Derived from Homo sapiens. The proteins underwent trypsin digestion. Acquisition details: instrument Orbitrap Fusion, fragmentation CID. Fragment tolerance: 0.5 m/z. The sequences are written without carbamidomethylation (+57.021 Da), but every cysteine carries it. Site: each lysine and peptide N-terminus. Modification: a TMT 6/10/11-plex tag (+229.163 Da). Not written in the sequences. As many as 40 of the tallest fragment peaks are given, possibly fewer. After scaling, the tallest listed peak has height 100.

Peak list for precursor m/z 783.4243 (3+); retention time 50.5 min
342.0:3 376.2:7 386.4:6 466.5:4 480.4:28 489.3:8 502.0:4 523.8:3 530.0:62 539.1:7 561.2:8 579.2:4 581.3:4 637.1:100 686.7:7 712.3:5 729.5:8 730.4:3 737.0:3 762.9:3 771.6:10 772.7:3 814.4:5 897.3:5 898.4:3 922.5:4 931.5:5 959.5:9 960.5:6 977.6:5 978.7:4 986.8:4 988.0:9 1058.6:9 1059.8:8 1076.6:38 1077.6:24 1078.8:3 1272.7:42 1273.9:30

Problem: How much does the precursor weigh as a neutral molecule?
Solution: The expression (m/z − 1.00728) × 3 evaluates to 2347.251 Da.

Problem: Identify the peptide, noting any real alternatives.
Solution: DALSLFTVPEDCPIGQK
Conf.: high

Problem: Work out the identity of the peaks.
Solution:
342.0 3 ?
376.2 7 y1
386.4 6 y5^2
466.5 4 y6^2
480.4 28 ?
489.3 8 b7^2
502.0 4 ?
523.8 3 y7^2
530.0 62 b8-18^2
539.1 7 ?
561.2 8 y3
579.2 4 ?
581.3 4 ?
637.1 100 y9^2
686.7 7 y10^2
712.3 5 ?
729.5 8 b5
730.4 3 b5 isotope
737.0 3 y11^2
762.9 3 ?
771.6 10 y5
772.7 3 y5 isotope
814.4 5 ?
897.3 5 ?
898.4 3 ?
922.5 4 ?
931.5 5 y6
959.5 9 b7-18
960.5 6 b7-18 isotope
977.6 5 b7
978.7 4 b7 isotope
986.8 4 ?
988.0 9 ?
1058.6 9 b8-18
1059.8 8 ?
1076.6 38 b8
1077.6 24 b8 isotope
1078.8 3 ?
1272.7 42 y9
1273.9 30 y9 isotope

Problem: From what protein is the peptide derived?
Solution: AMP deaminase 3 (AMPD3, Q01432), residues 36 to 52.

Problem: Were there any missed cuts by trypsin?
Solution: Count: 0.

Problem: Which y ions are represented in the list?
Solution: y1, y3, y5, y6, y7, y9, y10 and y11.